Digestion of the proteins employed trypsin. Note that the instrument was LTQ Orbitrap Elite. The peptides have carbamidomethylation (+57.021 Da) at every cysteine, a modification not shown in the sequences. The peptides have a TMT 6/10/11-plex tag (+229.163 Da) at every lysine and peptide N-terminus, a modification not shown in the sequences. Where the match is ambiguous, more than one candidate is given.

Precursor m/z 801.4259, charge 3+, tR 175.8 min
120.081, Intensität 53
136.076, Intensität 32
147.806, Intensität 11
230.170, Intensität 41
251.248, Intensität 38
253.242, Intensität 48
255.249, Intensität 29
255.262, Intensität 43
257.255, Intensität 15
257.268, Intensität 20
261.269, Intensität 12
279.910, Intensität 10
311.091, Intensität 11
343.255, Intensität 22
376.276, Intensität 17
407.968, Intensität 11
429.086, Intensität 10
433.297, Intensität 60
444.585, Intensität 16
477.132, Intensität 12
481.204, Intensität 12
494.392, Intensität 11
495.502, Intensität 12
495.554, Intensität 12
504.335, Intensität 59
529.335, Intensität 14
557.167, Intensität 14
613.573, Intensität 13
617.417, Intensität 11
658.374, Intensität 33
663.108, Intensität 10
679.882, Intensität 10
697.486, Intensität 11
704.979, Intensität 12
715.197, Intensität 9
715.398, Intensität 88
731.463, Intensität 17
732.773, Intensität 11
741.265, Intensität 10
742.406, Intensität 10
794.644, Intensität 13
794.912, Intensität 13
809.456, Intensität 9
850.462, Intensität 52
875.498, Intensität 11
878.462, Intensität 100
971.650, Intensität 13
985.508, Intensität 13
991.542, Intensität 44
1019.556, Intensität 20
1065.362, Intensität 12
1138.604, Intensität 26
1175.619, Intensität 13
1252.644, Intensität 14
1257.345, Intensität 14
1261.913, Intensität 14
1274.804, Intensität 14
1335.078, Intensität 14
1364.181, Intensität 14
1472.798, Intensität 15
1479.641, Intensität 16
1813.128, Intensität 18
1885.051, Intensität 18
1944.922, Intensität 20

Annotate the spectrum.
y1 = 376.28, y2 = 433.30, y3 = 504.34, y4 = 617.42, y5 = 731.46, y9 = 1019.56, b1 = 343.26, b2 = 529.34, b3 = 658.37, b4 = 715.40, b5 = 878.46, b6 = 991.54, b7 = 1138.60, b8 = 1252.64, a5 = 850.46, F immonium = 120.08, Y immonium = 136.08, intact tag = 230.17

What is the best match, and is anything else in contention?
LWEGYLFNMGSGSNLAGK (high)

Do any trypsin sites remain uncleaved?
Missed cleavages: none.

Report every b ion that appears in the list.
b1, b2, b3, b4, b5, b6, b7 and b8.

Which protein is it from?
Glutathione S-transferase rho (A0A3Q2D2X7), residues 146 to 163.